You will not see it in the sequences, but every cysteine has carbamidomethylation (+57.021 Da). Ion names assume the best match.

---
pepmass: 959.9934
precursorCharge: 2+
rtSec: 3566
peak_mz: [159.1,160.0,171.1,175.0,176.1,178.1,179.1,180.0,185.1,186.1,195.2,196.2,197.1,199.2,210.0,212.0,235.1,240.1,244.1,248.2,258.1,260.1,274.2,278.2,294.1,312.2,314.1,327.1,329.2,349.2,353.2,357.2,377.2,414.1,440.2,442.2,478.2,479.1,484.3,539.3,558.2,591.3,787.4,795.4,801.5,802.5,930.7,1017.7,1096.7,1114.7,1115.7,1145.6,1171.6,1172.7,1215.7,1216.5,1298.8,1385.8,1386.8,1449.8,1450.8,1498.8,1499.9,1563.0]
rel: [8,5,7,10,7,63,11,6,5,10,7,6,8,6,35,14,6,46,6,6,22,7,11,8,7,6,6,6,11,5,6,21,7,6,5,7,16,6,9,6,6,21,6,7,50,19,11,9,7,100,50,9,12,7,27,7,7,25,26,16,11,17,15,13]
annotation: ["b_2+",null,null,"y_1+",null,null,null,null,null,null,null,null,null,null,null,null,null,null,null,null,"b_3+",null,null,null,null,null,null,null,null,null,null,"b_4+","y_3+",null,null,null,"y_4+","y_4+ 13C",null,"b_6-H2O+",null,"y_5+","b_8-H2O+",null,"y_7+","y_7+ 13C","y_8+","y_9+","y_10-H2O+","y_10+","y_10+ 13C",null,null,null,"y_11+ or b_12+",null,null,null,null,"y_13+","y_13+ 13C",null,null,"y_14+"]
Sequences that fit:
1. GTVVLSM[Oxidation]TPSEPIITSDR	99%
Formula: C81H139N21O30S
Calculated monoisotopic mass: 1917.9717 Da
Precursor error: +0.3 ppm
Bond coverage: 12 of 17
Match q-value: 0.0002

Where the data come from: The peptides result from digestion with trypsin. MS/MS fragmentation: HCD. Fragments were measured at unit resolution, so match them within 0.5 m/z.